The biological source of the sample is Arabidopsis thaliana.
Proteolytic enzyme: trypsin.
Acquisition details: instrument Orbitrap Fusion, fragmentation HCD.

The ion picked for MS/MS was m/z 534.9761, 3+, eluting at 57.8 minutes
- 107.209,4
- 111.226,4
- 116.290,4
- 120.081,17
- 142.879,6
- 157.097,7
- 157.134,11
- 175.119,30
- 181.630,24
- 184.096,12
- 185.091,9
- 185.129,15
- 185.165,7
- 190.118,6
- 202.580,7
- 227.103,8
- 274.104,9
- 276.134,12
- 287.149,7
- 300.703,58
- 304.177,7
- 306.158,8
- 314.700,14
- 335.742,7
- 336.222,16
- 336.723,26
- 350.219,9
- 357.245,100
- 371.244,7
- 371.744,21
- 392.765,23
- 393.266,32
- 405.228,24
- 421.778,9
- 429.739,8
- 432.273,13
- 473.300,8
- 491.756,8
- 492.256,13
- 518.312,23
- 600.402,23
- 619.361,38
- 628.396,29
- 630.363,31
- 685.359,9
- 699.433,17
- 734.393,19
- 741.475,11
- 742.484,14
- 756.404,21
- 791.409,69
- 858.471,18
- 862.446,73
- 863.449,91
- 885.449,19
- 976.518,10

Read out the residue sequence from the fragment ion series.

Taking the precursor at m/z 534.9761 with its charge of 3+, we get a neutral mass of 1601.906 Da.

From the C-terminus, the y series, with water plus one proton (19.018) as its origin:
y1 175.119: +156.101 = R
y2 306.158: +131.039 = M
y3 405.228: +99.070 = V
y4 518.312: +113.084 = L/I
y5 619.361: +101.049 = T
y6 734.393: +115.032 = D
y7 791.409: +57.016 = G
y8 862.446: +71.037 = A
How far from the last y ion to MH+? 740.47 = a gap of unknown composition

We read the b series from the N-terminus, starting from a proton (1.007):
b2 304.177: +303.170 = a gap that fits F + R (order open)
b3 432.273: +128.096 = K
b5 628.396: +196.123 = a gap that fits P + V (order open)
b6 741.475: +113.079 = L/I

That gives [303.170 Da]K[196.123 Da]LAGDTLVMR; these steps do not settle the rest. L is written for L/I.

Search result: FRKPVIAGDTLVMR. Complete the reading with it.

FR weighs 303.170, for the gap of 303.170.
PV weighs 196.121, for the gap of 196.123.
The whole peptide comes to 1601.908 Da, against 1601.906 measured.

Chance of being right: 0.99
Labelled peaks: y1 (175.119) | y2 (306.158) | y3 (405.228) | y4 (518.312) | y5 (619.361) | y6 (734.393) | y7 (791.409) | y8 (862.446) | b2 (304.177) | b3 (432.273) | b5 (628.396) | b5^2 (314.700) | b6 (741.475) | b6^2 (371.244) | b2-17 (287.149) | a5 (600.402) | internal GDT (274.104) | imm F (120.081)